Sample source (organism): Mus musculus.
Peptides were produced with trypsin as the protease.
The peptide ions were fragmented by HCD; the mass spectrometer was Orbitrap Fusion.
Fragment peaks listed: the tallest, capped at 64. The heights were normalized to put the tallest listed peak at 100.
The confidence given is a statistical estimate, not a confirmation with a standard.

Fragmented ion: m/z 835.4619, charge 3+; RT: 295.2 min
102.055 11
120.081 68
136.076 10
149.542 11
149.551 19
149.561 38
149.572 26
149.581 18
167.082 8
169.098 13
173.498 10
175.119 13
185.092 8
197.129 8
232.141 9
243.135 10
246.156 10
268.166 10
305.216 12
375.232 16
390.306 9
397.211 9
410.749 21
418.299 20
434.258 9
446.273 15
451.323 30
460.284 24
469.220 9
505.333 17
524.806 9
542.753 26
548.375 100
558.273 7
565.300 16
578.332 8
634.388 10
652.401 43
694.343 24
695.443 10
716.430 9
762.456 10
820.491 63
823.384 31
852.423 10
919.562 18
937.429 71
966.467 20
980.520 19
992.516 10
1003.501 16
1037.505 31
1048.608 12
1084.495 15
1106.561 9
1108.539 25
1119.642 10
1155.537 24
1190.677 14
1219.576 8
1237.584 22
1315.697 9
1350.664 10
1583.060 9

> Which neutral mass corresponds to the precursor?
Subtract 1.00728 from the m/z and multiply the result by 3: 2503.364 Da.

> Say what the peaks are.
y1 +K(tmtpro) = 451.323 | y2 +P = 548.375 | y3 +F = 695.443 | b1 +(tmtpro)-I = 418.299 | b2 +S = 505.333 | b3 +F = 652.401 | b5 +PA = 820.491 | b6 +V = 919.562 | b7 +Q(deam) = 1048.608 | b8 +A = 1119.642 | b9 +A = 1190.677 | b3-H2O = 634.388 | a1 = 390.306 | int(PAV) = 268.166 | int(PAVQ(deam)) = 397.211 | imm(F) = 120.081 | intact tag = 305.216

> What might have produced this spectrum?
(tmtpro)-ISFPAVQ(deam)AAPSFSNSFPK(tmtpro)
Conf.: near certain, 99%